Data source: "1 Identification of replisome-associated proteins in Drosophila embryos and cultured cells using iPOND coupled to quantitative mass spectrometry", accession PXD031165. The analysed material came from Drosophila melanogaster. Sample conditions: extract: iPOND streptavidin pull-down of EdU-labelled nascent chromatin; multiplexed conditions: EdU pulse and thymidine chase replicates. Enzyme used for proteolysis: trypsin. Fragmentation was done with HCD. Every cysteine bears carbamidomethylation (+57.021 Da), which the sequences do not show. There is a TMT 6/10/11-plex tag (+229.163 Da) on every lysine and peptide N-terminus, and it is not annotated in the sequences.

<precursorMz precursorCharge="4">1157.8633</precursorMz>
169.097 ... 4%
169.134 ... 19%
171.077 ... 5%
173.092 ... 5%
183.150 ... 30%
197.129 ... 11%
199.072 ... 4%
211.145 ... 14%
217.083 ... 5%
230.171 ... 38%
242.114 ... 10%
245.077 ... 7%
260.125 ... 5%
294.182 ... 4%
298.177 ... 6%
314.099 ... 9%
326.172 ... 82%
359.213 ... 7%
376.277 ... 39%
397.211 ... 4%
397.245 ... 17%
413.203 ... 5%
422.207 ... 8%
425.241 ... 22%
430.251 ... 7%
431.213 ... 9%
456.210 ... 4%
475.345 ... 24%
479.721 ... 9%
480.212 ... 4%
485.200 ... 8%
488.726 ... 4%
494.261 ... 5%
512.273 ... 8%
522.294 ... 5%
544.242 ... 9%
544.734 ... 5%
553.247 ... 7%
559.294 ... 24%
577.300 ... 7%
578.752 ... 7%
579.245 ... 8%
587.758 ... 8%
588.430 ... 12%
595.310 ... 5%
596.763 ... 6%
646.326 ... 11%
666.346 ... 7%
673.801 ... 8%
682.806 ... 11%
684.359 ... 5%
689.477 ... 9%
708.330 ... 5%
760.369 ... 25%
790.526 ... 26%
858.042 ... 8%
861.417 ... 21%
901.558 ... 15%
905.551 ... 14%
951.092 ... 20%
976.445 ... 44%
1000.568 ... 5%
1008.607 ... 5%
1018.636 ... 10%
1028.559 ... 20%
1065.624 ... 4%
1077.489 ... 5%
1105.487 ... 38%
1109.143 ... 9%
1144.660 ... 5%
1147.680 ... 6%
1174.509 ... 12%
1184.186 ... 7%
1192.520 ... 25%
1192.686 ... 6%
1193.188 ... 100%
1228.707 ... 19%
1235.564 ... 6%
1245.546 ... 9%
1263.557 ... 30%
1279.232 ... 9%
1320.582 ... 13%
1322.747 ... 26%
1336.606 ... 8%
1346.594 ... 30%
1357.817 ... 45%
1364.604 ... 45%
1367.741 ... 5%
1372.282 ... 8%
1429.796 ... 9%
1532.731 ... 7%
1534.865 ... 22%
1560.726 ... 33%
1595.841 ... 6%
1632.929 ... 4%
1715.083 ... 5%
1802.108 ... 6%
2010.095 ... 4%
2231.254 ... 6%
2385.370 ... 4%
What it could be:
#1 EAESNTDESATPVPIDVSTAPASNDVSKPLEIDTTLVK	0.99
Modified residues: only the fixed ones; Calculated mass: 4627.4212 Da; Matched intensity: 83%; Bonds covered: 34 of 37; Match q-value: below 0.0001; Order not fixed by the main ion series: P12-V13, P14-I15, P29-L30
Explained peaks:
169.097: int(AP)
169.134: int(PV-CO)
173.092: int(AT)
183.150: int(PI-CO)
197.129: int(PV)
199.072: int(ES-H2O)
211.145: int(PI)
217.083: int(ES)
230.171: tag ion
242.114: int(SAT-H2O)
245.077: int(DE)
260.125: int(SAT)
294.182: int(PVP)
298.177: int(TPV)
326.172: int(PID)
359.213: b1
376.277: y1
425.241: int(VPID)
430.251: b2
431.213: int(IDTT)
475.345: y2
485.200: int(PASND)
512.273: int(PIDVS)
522.294: int(PVPID)
559.294: b3
588.430: y3
646.326: b4
689.477: y4
760.369: b5
790.526: y5
858.042: y11(2+)
861.417: b6
901.558: y12(2+)
905.551: y6
951.092: y13(2+)
976.445: b7
1008.607: y14(2+)
1018.636: y7
1065.624: y15(2+)
1077.489: a8
1105.487: b8
1109.143: y16(2+)
1144.660: y17(2+)
1147.680: y8
1174.509: b9-H2O
1184.186: y18-H2O(2+)
1192.520: b9
1193.188: y18(2+)
1228.707: y19(2+)
1235.564: a10
1245.546: b10-H2O
1263.557: b10
1279.232: y20(2+)
1322.747: y21(2+)
1336.606: a11
1346.594: b11-H2O
1357.817: y10
1364.604: b11
1372.282: y22(2+)
1429.796: y23(2+)
1532.731: a13
1534.865: y25(2+)
1560.726: b13
1632.929: y27(2+)
1715.083: y11
1802.108: y12
2385.370: y18